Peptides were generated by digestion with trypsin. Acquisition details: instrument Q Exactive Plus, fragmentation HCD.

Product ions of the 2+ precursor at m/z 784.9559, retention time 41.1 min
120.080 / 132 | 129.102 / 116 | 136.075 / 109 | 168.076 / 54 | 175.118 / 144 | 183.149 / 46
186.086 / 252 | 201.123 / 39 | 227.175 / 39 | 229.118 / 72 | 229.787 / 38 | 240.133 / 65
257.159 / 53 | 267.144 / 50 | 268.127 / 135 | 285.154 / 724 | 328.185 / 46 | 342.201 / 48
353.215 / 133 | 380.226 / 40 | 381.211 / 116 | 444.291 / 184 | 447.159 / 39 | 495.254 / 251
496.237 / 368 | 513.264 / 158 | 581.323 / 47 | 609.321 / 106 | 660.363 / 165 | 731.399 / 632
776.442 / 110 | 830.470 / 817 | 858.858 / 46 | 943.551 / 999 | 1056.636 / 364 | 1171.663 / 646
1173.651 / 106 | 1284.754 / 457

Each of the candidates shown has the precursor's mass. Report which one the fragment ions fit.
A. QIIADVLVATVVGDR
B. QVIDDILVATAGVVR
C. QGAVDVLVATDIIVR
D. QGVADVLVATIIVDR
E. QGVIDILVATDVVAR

E - QGVIDILVATDVVAR.

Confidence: 99%
Fragment annotation: 168.076 -> b(2)-H2O | 175.118 -> y(1) | 186.086 -> b(2) | 201.123 -> int. ID-CO | 227.175 -> int. IL | 229.118 -> int. ID | 257.159 -> a(3) | 267.144 -> b(3)-H2O | 268.127 -> b(3)-NH3 | 285.154 -> b(3) | 328.185 -> int. VID | 342.201 -> int. IDI | 380.226 -> b(4)-H2O | 381.211 -> b(4)-NH3 | 444.291 -> y(4) | 495.254 -> b(5)-H2O | 496.237 -> b(5)-NH3 | 513.264 -> b(5) | 609.321 -> b(6)-NH3 | 660.363 -> y(6) | 731.399 -> y(7) | 776.442 -> precursor-NH3²⁺ | 830.470 -> y(8) | 943.551 -> y(9) | 1056.636 -> y(10) | 1171.663 -> y(11) | 1284.754 -> y(12)